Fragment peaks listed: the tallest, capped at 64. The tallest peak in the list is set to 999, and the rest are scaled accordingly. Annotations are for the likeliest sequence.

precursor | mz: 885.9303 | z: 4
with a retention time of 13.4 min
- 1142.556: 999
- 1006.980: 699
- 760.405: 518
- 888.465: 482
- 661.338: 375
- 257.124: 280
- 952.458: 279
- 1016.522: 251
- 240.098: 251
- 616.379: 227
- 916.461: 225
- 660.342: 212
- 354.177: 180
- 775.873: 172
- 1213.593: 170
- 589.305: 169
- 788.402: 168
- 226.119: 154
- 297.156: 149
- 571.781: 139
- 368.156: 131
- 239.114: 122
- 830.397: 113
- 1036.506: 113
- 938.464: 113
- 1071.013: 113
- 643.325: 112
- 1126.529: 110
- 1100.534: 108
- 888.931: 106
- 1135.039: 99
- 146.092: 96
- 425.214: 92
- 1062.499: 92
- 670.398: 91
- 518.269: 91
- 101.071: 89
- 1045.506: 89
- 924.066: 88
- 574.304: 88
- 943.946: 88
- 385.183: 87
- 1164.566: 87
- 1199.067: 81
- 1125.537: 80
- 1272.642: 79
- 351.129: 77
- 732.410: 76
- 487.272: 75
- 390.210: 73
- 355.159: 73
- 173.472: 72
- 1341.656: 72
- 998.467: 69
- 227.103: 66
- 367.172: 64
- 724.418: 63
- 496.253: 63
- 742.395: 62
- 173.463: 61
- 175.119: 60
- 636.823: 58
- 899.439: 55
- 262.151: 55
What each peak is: no assignments
Top hit: unassigned
Neutral mass: 3539.692 Da

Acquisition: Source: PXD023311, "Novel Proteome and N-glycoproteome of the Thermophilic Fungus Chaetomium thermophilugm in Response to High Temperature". The sample was prepared from Thermochaetoides thermophila. Experimental condition: strain: CGMCC 3.17990; material: mycelium; medium: CCM medium; time: 3 days growth; temperature: 30, 50 and 55 °C mixed in one TMT set; fraction: 1. Cleavage enzyme: trypsin. MS2 spectra: HCD, acquired on Q Exactive Plus.